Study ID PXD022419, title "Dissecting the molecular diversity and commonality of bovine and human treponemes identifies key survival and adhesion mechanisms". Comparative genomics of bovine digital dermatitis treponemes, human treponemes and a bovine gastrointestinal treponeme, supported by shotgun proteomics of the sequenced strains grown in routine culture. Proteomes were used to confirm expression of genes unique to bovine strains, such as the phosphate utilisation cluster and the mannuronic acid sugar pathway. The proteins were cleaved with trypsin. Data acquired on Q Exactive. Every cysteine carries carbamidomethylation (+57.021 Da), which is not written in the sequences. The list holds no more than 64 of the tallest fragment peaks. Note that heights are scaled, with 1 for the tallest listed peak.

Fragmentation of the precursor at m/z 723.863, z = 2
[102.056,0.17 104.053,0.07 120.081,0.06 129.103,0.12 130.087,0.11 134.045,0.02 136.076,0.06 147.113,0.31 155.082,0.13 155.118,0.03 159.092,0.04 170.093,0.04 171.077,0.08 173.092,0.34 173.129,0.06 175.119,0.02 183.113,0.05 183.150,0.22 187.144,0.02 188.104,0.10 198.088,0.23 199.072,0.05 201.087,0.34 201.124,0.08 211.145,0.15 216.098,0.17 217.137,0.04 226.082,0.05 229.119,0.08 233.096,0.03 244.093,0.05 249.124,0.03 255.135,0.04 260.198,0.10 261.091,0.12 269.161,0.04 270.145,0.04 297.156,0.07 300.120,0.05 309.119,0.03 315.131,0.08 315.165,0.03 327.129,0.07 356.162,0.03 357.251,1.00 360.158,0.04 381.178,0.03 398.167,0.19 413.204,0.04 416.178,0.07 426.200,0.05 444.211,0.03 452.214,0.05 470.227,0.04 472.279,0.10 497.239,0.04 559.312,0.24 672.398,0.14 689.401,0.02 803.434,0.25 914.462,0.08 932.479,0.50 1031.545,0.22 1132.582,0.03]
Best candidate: AENTVEMISDPLK, 99%
Modifications: none; Formula: C61H103N15O23S; Matched intensity: 85%; Protein: Uncharacterized protein (HMPREF9195_01499, A0AA87TEI0); Position in protein: 24-36; Residues the ladder does not order: A1-E2
Interpreted peaks: 147.113 (y1), 260.198 (y2), 357.251 (y3), 472.279 (y4), 559.312 (y5), 672.398 (y6), 803.434 (y7), 932.479 (y8), 1031.545 (y9), 1132.582 (y10), 201.087 (b2), 315.131 (b3), 416.178 (b4), 129.103 (y1-H2O), 130.087 (y1-NH3), 914.462 (y8-H2O), 398.167 (b4-H2O), 497.239 (b5-H2O), 173.092 (a2), 173.129 (internal TV-CO), 183.113 (internal TV-H2O), 183.150 (internal PL-CO), 188.104 (internal NT-CO), 198.088 (internal NT-H2O), 201.124 (internal TV), 211.145 (internal PL), 216.098 (internal NT), 226.082 (internal EN-H2O), 229.119 (internal VE), 233.096 (internal EM-CO), 244.093 (internal EN), 261.091 (internal EM), 297.156 (internal NTV-H2O), 300.120 (internal SDP), 315.165 (internal NTV), 360.158 (internal VEM), 413.204 (internal ISDP), 444.211 (internal ENTV), 102.056 (immonium E), 104.053 (immonium M)